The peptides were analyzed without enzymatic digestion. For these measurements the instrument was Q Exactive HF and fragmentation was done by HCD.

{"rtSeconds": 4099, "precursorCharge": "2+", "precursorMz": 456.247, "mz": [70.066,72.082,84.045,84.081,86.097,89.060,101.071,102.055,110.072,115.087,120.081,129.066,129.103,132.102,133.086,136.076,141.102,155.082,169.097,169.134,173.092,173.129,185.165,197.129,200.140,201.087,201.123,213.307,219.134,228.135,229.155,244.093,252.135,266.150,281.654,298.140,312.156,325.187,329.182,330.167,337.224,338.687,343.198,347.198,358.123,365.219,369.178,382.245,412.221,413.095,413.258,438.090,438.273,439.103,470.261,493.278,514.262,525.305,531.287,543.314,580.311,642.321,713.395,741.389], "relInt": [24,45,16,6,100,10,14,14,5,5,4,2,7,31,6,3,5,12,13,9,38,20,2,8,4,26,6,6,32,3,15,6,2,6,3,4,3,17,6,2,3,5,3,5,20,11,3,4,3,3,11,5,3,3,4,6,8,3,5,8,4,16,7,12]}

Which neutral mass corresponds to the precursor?
The value is 910.479 Da, the product of (m/z − 1.00728) and 2.

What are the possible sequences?
AEPAPVQSL
Est. probability: 99%

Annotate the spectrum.
132.102 [y(1)], 219.134 [y(2)], 543.314 [y(5)], 201.087 [b(2)], 298.140 [b(3)], 369.178 [b(4)], 201.123 [y(2)-18], 329.182 [y(3)-18], 330.167 [y(3)-17], 525.305 [y(5)-18], 173.092 [a(2)], 141.102 [internal PA-28], 169.097 [internal PA], 169.134 [internal PV-28], 197.129 [internal PV], 200.140 [internal VQ-28], 228.135 [internal VQ], 266.150 [internal PAP], 325.187 [internal PVQ], 365.219 [internal PAPV], 412.221 [internal PVQS], 493.278 [internal PAPVQ], 580.311 [internal PAPVQS], 70.066 [imm(P)], 72.082 [imm(V)], 84.045 [imm(E-18)], 86.097 [imm(L/I)], 101.071 [imm(Q)], 102.055 [imm(E)]

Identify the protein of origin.
Glycoprotein endo-alpha-1,2-mannosidase-like protein (MANEAL, Q5VSG8), residues 91 to 99.